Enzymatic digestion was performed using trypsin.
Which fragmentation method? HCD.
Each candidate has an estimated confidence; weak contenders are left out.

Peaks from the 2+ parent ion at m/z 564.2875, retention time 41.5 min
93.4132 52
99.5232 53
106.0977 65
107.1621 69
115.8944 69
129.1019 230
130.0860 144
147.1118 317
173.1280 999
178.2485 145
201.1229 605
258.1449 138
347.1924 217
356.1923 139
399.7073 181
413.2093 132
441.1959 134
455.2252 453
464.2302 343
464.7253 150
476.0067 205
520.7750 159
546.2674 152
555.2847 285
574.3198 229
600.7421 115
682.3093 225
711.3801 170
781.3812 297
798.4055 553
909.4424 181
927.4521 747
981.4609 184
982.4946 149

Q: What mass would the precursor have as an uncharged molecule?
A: In daltons, 1126.560, from (m/z − 1.00728) × 2.

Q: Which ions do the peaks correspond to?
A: y_1-H2O = 129.1019 | y_1-NH3 = 130.0860 | y_1 = 147.1118 | a_2 = 173.1280 | b_2 = 201.1229 | y_2-H2O = 258.1449 | y_3 = 347.1924 | y_6²⁺ = 356.1923 | y_7²⁺ = 399.7073 | y_8-H2O²⁺ = 455.2252 | y_8²⁺ = 464.2302 | y_9²⁺ = 520.7750 | precursor-H2O²⁺ = 555.2847 | y_5 = 574.3198 | b_6 = 682.3093 | y_6 = 711.3801 | b_7 = 781.3812 | y_7 = 798.4055 | y_8-H2O = 909.4424 | y_8 = 927.4521 | b_9 = 981.4609

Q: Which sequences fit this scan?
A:
  SLESHQVAEK: 99%

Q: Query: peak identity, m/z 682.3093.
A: m/z 682.3093 is b_6: the first 6 residues (SLESHQ), charge 1+.

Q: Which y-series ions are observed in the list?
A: y1, y3, y5, y6, y7, y8 and y9.

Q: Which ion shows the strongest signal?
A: m/z 173.1280: a_2, the first 2 residues (SL), charge 1+, minus CO.